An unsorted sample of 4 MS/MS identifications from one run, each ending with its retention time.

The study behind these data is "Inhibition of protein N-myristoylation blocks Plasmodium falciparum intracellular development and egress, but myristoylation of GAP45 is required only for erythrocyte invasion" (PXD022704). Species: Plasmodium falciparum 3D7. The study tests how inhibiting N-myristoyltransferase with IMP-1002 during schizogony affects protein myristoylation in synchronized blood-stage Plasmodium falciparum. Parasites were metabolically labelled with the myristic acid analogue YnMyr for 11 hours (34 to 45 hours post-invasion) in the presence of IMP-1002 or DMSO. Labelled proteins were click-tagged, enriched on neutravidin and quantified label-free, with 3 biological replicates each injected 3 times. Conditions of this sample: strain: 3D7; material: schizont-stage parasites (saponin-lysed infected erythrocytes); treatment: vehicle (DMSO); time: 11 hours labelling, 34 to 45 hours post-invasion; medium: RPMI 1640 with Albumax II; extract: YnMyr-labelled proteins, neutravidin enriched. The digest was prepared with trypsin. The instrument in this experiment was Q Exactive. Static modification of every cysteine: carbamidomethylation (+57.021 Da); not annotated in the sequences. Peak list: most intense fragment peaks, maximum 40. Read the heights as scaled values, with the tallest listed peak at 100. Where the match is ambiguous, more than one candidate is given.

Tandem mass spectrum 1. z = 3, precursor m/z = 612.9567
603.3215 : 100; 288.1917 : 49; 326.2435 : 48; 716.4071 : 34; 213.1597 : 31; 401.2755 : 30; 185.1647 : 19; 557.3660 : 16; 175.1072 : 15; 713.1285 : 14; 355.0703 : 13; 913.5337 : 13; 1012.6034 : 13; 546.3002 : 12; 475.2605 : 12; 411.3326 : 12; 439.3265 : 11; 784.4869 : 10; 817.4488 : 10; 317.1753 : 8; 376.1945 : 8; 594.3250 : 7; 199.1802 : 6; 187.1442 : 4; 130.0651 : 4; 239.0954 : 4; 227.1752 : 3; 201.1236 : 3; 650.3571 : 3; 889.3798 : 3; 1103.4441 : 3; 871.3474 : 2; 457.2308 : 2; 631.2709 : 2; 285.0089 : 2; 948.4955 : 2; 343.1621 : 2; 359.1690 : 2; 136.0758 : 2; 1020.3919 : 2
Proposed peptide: WTN(deam)DLGSNMTIGAVNSR (0.85); WTNDLGSN(deam)MTIGAVNSR (0.05)
The site of the modification is ambiguous.
Interpreted peaks (best match): 359.1690 -> y3-NH3+, 376.1945 -> y3+, 475.2605 -> y4+, 546.3002 -> y5+, 603.3215 -> y6+, 631.2709 -> b5+, 716.4071 -> y7+, 817.4488 -> y8+, 871.3474 -> b8-H2O+, 889.3798 -> b8+, 948.4955 -> y9+, 1103.4441 -> b10-H2O+
RT: 61.4 min

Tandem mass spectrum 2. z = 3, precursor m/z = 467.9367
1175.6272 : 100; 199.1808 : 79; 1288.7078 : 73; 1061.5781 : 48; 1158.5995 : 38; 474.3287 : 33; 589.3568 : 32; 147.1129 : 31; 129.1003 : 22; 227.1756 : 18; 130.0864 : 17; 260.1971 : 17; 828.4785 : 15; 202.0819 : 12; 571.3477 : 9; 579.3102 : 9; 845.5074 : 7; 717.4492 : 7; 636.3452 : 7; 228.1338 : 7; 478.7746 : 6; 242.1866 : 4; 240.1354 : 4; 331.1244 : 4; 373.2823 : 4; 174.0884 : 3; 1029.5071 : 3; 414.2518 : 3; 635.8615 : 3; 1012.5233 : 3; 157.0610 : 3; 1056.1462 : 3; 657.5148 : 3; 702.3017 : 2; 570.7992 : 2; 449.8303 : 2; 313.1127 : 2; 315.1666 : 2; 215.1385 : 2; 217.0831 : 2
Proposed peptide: LLNSEQKN(deam)TLLK (0.99)
Interpreted peaks: 130.0864 -> y1-NH3+, 147.1129 -> y1+, 174.0884 -> int NS-CO, 199.1808 -> a2+, 202.0819 -> int NS, 215.1385 -> int TL, 217.0831 -> int SE, 227.1756 -> b2+, 228.1338 -> int LN, 242.1866 -> y2-H2O+, 260.1971 -> y2+, 313.1127 -> int NSE-H2O, 315.1666 -> int LNS, 331.1244 -> int NSE, 373.2823 -> y3+, 414.2518 -> y7-H2O++, 474.3287 -> y4+, 478.7746 -> y8-H2O++, 571.3477 -> y5-H2O+, 579.3102 -> y10-H2O++, 589.3568 -> y5+, 635.8615 -> y11-H2O++, 636.3452 -> y11-NH3++, 717.4492 -> y6+, 828.4785 -> y7-NH3+, 845.5074 -> y7+, 1061.5781 -> y9+, 1158.5995 -> y10-NH3+, 1175.6272 -> y10+, 1288.7078 -> y11+
RT: 32.7 min

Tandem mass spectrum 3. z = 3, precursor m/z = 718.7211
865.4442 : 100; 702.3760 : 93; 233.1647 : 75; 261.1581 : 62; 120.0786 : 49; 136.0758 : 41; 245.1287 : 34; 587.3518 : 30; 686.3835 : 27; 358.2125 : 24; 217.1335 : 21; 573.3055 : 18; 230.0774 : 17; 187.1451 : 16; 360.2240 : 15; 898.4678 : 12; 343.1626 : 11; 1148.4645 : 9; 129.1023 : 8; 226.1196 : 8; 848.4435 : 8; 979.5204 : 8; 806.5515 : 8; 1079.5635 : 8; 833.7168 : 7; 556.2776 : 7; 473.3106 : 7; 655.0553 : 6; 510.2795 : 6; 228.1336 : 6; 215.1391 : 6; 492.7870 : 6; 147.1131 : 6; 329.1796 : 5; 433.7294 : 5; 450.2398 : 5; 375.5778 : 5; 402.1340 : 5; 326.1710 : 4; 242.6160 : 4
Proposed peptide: FLPFLTNIETLYN(deam)NLVNK (0.95)
Interpreted peaks: 120.0786 -> F immonium, 129.1023 -> y1-H2O+, 136.0758 -> Y immonium, 147.1131 -> y1+, 187.1451 -> int LT-CO, 215.1391 -> int LT, 217.1335 -> int PF-CO, 228.1336 -> int NI, 230.0774 -> int N(deam)N, 233.1647 -> a2+, 245.1287 -> int PF, 261.1581 -> b2+, 329.1796 -> int LTN, 343.1626 -> int N(deam)NL, 358.2125 -> b3+, 360.2240 -> y3+, 473.3106 -> y4+, 573.3055 -> int PFLTN, 587.3518 -> y5+, 686.3835 -> int PFLTNI, 702.3760 -> y6+, 865.4442 -> y7+, 1079.5635 -> y9+
RT: 102.0 min

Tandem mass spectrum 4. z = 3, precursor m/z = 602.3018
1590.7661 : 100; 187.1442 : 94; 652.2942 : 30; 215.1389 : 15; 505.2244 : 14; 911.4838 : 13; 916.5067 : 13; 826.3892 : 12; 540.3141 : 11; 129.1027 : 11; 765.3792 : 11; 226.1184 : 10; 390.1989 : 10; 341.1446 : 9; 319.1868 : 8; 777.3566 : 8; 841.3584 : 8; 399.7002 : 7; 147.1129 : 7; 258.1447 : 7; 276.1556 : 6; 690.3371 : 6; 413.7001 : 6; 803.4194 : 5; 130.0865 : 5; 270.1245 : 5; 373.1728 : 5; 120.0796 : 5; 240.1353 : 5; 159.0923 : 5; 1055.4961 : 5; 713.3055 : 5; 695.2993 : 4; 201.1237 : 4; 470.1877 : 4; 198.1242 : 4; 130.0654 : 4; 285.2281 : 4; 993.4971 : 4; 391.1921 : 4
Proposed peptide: TIPQDEKDILFN(deam)NEK (0.95)
Interpreted peaks: 120.0796 -> F immonium, 129.1027 -> y1-H2O+, 130.0865 -> y1-NH3+, 147.1129 -> y1+, 187.1442 -> a2+, 198.1242 -> int PQ-CO, 215.1389 -> b2+, 226.1184 -> int PQ, 258.1447 -> y2-H2O+, 276.1556 -> y2+, 341.1446 -> int PQD, 373.1728 -> y3-NH3+, 390.1989 -> y3+, 470.1877 -> int PQDE, 505.2244 -> y4+, 652.2942 -> y5+, 713.3055 -> int PQDEKD, 765.3792 -> y6+, 993.4971 -> y8+, 1590.7661 -> y13+
RT: 48.7 min